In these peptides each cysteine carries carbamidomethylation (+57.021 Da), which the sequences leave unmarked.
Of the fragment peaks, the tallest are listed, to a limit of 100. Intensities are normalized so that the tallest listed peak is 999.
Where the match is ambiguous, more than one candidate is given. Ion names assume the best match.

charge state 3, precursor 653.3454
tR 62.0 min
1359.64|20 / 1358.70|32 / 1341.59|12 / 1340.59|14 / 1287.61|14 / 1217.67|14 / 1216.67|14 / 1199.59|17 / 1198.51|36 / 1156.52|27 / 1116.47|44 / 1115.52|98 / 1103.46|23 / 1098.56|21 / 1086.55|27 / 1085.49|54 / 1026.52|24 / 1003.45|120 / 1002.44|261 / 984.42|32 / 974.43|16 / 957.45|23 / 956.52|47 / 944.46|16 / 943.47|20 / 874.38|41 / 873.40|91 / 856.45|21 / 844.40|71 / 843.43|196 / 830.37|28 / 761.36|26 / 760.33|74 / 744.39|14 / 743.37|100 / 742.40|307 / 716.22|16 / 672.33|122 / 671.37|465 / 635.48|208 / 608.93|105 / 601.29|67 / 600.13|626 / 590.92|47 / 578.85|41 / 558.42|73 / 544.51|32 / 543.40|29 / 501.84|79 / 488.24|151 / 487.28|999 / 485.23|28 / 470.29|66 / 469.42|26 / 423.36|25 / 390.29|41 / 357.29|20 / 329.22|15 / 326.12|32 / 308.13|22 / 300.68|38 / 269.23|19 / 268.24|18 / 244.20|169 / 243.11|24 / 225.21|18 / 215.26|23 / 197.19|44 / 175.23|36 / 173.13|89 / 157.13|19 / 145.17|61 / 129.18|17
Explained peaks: y1 +R (175.23), y3 +SQ (390.29), y4 +P (487.28), y4++ (244.20), y5++ +L (300.68), y6 +A (671.37), y7 +A (742.40), y8 +T (843.43), y9 +L (956.52), y10 +E (1085.49), y10++ (543.40), b2 +AT (173.13), b7 (760.33), b8 +I (873.40), b9 +E (1002.44), b9++ (501.84), b10 +L (1115.52), b10++ (558.42), b11 +T (1216.67), b11++ (608.93), b12 +A (1287.61), b13 +A (1358.70), b5-H2O (485.23), b8-NH3 (856.45), b9-H2O (984.42), b12-H2O++ (635.48), y11++ or y5 (600.13), y4 M+1 (488.24), y6 M+1 (672.33), y7 M+1 (743.37), b7 M+1 (761.36), y8 M+1 (844.40), b8 M+1 (874.38), y9 M+1 (957.45), b9 M+1 (1003.45), y10 M+1 (1086.55), b10 M+1 (1116.47), b13 M+1 (1359.64)
Peptide call: ATNSEKEIELTAALPSQR
Confidence: 99%
Modified residues: none | Formula: C82H140N24O31 | Calculated monoisotopic mass: 1957.0116 Da | Error: +1.4 ppm | Intensity explained: 84% | Measured neutral mass: 1957.014 Da

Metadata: The sample is from Danio rerio. Conditions of this sample: material: extracellular vesicles. Proteins were cut into peptides with trypsin. The instrument was LTQ Orbitrap, and the fragmentation method was HCD. Fragment masses are of low resolution, good to about 0.5 m/z.